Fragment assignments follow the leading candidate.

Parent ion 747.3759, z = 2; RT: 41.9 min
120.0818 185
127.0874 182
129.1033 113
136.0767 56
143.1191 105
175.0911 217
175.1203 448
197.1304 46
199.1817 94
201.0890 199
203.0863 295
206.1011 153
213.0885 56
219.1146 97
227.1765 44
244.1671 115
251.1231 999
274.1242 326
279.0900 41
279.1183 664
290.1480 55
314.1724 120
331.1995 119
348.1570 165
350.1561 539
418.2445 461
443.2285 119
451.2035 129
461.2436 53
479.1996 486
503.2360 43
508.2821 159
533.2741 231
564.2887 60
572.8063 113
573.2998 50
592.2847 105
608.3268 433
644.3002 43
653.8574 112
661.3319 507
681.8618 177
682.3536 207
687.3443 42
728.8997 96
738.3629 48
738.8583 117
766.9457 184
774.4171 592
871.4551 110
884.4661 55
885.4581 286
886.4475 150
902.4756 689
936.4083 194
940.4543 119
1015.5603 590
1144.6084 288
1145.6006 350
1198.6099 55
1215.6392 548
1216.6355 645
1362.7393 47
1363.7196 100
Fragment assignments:
m/z 251.1231: a2
m/z 902.4756: y7
m/z 279.1183: b2
m/z 1216.6355: y10 iso1
m/z 774.4171: y6
m/z 1015.5603: y8
m/z 1215.6392: y10
m/z 350.1561: b3
m/z 661.3319: y5
m/z 479.1996: b4
m/z 418.2445: y3
m/z 175.1203: y1
m/z 608.3268: y10++
m/z 1144.6084: y9
m/z 885.4581: y7-NH3
m/z 533.2741: y4
m/z 201.0890: AE internal
m/z 120.0818: F immonium
m/z 681.8618: y11++
m/z 348.1570: FAE internal
m/z 508.2821: y8++
m/z 451.2035: a4
m/z 314.1724: AEI internal
m/z 443.2285: y7-NH3++
m/z 572.8063: y9++
m/z 592.2847: b5
m/z 219.1146: FA internal
m/z 564.2887: y9-NH3++
m/z 884.4661: y7-H2O
m/z 290.1480: y2
m/z 1198.6099: y10-NH3
m/z 461.2436: FAEI internal
m/z 644.3002: y5-NH3
Possible sequences:
1. MFAEIQIQDKDR (0.99)
Modified residues: none
Formula: C64H104N18O21S
Mass error: +1.9 ppm
Intensity explained: 72%
Taxon: Homo sapiens
Observed mass: 1492.737 Da

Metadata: The specimen is from Homo sapiens. Digested with trypsin. Peptide fragmentation: HCD.